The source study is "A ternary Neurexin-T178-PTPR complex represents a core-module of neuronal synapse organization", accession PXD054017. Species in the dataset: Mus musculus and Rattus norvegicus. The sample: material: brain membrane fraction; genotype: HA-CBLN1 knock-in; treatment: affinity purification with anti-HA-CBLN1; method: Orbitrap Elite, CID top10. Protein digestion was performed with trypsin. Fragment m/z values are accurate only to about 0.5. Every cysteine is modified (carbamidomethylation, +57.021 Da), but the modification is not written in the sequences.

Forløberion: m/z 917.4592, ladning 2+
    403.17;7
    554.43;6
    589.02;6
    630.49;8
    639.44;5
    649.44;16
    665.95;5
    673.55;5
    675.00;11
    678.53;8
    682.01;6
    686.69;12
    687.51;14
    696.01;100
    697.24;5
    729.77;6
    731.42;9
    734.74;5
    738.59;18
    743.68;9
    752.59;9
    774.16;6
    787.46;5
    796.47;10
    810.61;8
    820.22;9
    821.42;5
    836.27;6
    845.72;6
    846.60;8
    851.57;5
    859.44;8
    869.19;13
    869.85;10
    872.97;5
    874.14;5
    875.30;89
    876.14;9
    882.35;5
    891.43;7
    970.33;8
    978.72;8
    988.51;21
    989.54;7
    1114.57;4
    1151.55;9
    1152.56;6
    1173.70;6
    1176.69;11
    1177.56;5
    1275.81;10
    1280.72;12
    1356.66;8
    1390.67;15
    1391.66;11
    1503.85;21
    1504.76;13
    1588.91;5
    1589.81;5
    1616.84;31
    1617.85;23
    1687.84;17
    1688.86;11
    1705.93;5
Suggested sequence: none found
Neutral mass: 1832.904 Da